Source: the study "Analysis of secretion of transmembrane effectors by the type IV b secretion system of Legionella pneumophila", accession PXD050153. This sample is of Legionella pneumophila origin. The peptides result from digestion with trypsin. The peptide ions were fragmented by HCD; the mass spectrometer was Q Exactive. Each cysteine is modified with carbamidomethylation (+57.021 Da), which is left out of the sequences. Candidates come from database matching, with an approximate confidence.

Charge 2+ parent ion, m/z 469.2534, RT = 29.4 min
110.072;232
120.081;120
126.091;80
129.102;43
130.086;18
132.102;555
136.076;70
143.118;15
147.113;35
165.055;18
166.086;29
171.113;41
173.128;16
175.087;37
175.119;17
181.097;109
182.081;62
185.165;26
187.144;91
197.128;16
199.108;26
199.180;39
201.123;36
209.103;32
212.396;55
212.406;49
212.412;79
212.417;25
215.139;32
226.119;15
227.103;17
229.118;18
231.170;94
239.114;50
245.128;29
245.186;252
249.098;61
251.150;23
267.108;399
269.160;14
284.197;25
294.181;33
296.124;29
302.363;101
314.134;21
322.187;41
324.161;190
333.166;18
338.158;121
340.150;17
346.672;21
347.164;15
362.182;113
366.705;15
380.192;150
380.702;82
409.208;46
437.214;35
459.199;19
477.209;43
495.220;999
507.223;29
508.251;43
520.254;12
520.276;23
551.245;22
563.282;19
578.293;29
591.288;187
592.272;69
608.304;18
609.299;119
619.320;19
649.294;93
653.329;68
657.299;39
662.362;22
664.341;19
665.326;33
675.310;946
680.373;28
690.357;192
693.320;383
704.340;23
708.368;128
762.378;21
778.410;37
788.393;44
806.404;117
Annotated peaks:
- 132.102: y1 +L
- 245.186: y2 +L
- 267.108: b2 +HE
- 380.192: b3 +L
- 495.220: b4 +D
- 592.272: b5 +P
- 693.320: b6 +T
- 347.164: b6^2+
- 806.404: b7 +L
- 249.098: b2-18
- 362.182: b3-18
- 477.209: b4-18
- 675.310: b6-18
- 338.158: b6-18^2+
- 788.393: b7-18
- 239.114: a2
- 665.326: a6
- 778.410: a7
- 171.113: int PT-28
- 181.097: int PT-18
- 187.144: int TL-28
- 197.128: int TL-18
- 199.108: int PT
- 201.123: int LD-28
- 215.139: int TL
- 229.118: int LD
- 296.124: int DPT-18
- 314.134: int DPT
- 110.072: imm. H
Putative IDs: {"HELDPTLL": 0.99}
Modifications: none; Calculated monoisotopic mass: 936.4916 Da; Error: +0.6 ppm; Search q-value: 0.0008; From protein: Type 4 coupling protein DotL (dotL, Q5ZYC6); Species: Legionella pneumophila; Residues the ladder does not order: H1-E2